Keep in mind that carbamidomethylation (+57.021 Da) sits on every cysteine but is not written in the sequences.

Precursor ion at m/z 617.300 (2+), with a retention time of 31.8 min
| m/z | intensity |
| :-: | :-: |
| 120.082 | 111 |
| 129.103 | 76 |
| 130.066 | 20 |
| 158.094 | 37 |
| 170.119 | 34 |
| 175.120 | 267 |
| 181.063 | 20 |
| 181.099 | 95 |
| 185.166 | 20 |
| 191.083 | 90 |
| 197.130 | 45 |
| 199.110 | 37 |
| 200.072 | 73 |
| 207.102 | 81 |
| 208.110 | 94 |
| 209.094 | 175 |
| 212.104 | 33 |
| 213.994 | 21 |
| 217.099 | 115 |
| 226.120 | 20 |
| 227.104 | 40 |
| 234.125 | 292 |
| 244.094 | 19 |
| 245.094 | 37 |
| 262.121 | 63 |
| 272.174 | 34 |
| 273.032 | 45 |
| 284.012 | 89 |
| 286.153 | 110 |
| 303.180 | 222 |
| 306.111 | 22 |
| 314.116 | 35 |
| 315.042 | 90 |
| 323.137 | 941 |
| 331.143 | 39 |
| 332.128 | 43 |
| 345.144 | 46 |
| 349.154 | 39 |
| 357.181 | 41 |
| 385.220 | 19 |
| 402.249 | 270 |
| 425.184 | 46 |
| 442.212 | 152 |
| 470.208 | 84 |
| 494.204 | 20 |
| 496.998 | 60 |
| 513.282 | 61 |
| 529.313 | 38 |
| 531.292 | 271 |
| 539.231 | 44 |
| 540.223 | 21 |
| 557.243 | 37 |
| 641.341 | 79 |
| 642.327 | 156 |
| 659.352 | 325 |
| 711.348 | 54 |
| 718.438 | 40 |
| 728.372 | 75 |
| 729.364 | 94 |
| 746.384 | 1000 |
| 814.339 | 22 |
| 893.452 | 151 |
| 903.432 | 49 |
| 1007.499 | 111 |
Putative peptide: EPNFSQEVQR
Confidence: secure, 99%
Modifications: none
Formula: C52H80N16O19
Intensity explained: 75%
Cleavages seen: 8 of 9
Protein: Glutathione hydrolase 5 proenzyme (GGT5, P36269)
Residues: 533-542
Protein's organism: Homo sapiens
Residues whose order the peaks leave open: E1-P2
Identified fragments: 175.120 = y1, 303.180 = y2, 402.249 = y3, 531.292 = y4, 659.352 = y5, 746.384 = y6, 893.452 = y7, 1007.499 = y8, 227.104 = b2, 158.094 = y1-NH3, 286.153 = y2-NH3, 385.220 = y3-NH3, 513.282 = y4-H2O, 641.341 = y5-H2O, 642.327 = y5-NH3, 728.372 = y6-H2O, 729.364 = y6-NH3, 209.094 = b2-H2O, 323.137 = b3-H2O, 470.208 = b4-H2O, 557.243 = b5-H2O, 814.339 = b7-H2O, 199.110 = a2, 212.104 = int(PN), 234.125 = int(NF-CO), 262.121 = int(NF), 331.143 = int(NFS-H2O), 345.144 = int(SQE), 349.154 = int(NFS), 357.181 = int(QEV), 120.082 = imm F

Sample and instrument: organism=Homo sapiens. Fragmentation mode: HCD.